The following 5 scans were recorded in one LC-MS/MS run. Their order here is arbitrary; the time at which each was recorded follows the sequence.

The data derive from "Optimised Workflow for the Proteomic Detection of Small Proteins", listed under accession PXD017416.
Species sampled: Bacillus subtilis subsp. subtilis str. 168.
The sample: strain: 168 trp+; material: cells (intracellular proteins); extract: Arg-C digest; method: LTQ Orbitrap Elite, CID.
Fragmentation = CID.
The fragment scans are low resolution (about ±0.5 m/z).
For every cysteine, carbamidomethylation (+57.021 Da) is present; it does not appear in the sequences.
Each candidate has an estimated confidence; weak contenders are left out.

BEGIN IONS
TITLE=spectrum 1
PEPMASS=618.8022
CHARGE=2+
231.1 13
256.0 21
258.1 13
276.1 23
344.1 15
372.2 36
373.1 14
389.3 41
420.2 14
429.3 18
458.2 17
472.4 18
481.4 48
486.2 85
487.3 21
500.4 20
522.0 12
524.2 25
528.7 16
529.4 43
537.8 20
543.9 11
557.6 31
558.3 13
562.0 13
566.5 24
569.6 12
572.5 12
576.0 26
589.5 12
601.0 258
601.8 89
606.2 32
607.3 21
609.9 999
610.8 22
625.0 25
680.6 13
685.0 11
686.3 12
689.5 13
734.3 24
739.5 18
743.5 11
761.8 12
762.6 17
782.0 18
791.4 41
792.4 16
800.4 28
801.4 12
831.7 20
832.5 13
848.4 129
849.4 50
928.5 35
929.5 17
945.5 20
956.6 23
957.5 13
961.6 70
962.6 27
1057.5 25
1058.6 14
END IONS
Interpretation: QFIGGKWQEGS (prob. 99%)
Explained peaks:
  609.9 parent-H2O++
  848.4 y8+
  486.2 b5-NH3+
  961.6 y9+
  849.4 y8+ iso1
  481.4 y9++
  389.3 b3+
  791.4 y7+
  372.2 b3-NH3+
  928.5 b8-NH3+
  606.2 y5+
  800.4 b7-NH3+
  962.6 y9+ iso1
  1057.5 b9-NH3+
  734.3 y6+
  276.1 b2+
  487.3 b5-NH3+ iso1
  945.5 b8+
  929.5 b8-NH3+ iso1
  792.4 y7+ iso1
  1058.6 b9-NH3+ iso1
  801.4 b7-NH3+ iso1
RT: 27.8 min

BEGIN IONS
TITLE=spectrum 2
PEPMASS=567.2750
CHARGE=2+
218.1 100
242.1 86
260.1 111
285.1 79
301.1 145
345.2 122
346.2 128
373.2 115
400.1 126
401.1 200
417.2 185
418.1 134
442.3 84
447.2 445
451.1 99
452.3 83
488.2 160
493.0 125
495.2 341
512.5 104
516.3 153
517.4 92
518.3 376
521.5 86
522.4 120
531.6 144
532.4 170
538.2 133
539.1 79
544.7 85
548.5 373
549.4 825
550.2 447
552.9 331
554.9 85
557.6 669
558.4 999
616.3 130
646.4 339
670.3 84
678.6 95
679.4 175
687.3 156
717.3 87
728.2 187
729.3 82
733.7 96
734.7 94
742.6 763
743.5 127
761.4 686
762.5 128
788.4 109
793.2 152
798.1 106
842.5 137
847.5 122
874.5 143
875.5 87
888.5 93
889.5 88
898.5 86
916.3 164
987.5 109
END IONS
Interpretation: GSDLDQATQAK (prob. 99%)
Explained peaks:
  558.4 parent-H2O++
  761.4 y7+
  447.2 y4+
  518.3 y5+
  495.2 y9++
  646.4 y6+
  916.3 b9+
  488.2 b5+
  687.3 b7+
  874.5 y8+
  616.3 b6+
  346.2 y3+
  762.5 y7+ iso1
  345.2 a4+
  373.2 b4+
  260.1 b3+
  987.5 b10+
  788.4 b8+
  218.1 y2+
  875.5 y8+ iso1
  242.1 b3-H2O+
  898.5 b9-H2O+
  670.3 b7-NH3+
RT: 14.5 min

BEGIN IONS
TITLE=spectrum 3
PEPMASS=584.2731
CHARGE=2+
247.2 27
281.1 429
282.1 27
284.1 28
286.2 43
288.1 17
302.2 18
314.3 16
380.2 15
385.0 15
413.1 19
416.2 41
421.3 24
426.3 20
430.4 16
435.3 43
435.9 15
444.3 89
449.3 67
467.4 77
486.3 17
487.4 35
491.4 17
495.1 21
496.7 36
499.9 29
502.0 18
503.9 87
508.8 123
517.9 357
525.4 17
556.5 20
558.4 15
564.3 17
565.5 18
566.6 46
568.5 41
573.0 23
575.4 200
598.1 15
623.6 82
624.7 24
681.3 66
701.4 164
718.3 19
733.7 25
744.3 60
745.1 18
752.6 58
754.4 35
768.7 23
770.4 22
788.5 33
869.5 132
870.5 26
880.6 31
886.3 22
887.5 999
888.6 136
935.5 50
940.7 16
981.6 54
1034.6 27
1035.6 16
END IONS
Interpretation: DATKAVDSVFD (prob. 90%)
Explained peaks:
  887.5 b9+
  281.1 y2+
  517.9 b10++ or y10-H2O++
  575.4 parent-H2O++
  701.4 b7+
  888.6 b9+ iso1
  869.5 b9-H2O+
  508.8 b10-H2O++
  444.3 b9++
  467.4 y4+
  449.3 y4-H2O+
  681.3 y6+
  752.6 y7+
  981.6 y9+
  568.5 b6-H2O+
  416.2 b4+
  487.4 b5+
  788.5 b8+
  880.6 y8+
  770.4 b8-H2O+
RT: 36.6 min

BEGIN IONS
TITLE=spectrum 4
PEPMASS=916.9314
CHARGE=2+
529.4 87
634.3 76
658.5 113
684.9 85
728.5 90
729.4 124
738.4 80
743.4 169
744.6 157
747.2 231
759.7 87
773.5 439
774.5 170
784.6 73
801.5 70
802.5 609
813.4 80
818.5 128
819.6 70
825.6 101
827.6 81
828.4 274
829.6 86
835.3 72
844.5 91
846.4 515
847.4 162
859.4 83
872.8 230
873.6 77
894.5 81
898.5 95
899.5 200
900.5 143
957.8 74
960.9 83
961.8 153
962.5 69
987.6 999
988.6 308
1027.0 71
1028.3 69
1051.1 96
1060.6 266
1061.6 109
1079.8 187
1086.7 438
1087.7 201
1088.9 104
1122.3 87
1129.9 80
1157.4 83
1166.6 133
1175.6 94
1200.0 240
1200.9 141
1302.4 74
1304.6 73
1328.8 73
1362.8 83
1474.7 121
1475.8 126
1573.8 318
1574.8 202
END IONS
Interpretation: DGGDCELVDVDEGIVKL (prob. 99%)
Explained peaks:
  987.6 y9+
  802.5 y14++
  846.4 b8+
  773.5 y7+
  1086.7 y10+
  1573.8 b15+
  988.6 y9+ iso1
  828.4 b8-H2O+
  1060.6 b10+
  1200.0 y11+
  747.2 b7+
  872.8 y8+
  1574.8 b15+ iso1
  1087.7 y10+ iso1
  774.5 y7+ iso1
  847.4 b8+ iso1
  1200.9 y11+ iso1
  1475.8 b14+ iso1
  729.4 b7-H2O+
  1474.7 b14+
  658.5 y6+
  1061.6 b10+ iso1
  1175.6 b11+
  529.4 y5+
  873.6 y8+ iso1
  634.3 b6+
  1304.6 b12+
  1328.8 y12+
RT: 55.6 min

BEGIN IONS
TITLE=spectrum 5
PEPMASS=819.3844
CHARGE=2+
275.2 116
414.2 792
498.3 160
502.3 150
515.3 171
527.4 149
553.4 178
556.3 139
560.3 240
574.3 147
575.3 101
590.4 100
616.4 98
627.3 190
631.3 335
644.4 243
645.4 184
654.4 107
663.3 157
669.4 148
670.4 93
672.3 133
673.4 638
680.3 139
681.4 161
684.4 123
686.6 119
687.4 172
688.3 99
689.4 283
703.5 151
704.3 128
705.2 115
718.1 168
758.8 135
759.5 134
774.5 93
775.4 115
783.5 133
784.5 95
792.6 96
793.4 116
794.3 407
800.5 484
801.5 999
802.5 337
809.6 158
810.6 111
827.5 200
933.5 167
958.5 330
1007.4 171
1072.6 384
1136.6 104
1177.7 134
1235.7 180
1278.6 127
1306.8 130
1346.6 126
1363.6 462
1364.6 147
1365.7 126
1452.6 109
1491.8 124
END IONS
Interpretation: MAEAYNMPVENIKQ (prob. 99%)
Explained peaks:
  414.2 y7++
  1363.6 b12+
  794.3 b7-NH3+
  1072.6 y9+
  631.3 y5+
  958.5 y8+
  827.5 y7+
  1235.7 y10+
  1007.4 b9+
  663.3 b6-NH3+
  502.3 y4+
  1364.6 b12+ iso1
  680.3 b6+
  1306.8 y11+
  1346.6 b12-NH3+
  1491.8 b13+
  793.4 b7-H2O+
  275.2 y2+
  1136.6 b10+
RT: 32.6 min